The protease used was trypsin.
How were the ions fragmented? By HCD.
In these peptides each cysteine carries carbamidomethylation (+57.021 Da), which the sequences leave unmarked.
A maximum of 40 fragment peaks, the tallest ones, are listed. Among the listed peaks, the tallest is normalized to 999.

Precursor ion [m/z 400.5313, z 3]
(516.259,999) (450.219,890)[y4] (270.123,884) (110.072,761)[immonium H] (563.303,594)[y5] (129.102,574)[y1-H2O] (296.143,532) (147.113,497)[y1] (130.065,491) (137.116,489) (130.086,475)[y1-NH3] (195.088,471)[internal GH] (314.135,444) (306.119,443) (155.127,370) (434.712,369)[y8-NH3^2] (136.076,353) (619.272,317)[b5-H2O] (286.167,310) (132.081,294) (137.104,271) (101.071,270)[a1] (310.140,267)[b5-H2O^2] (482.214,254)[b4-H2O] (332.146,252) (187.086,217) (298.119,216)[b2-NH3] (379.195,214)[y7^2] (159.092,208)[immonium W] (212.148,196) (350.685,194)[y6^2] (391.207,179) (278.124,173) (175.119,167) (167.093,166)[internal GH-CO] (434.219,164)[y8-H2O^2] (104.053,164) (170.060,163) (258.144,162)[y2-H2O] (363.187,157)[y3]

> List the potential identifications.
QWQGHISSEK [very high, 99%]

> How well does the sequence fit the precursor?
Theory gives m/z 400.5316; the error is then -0.8 ppm.

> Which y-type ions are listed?
y1, y3, y4, y5, y6 and y7.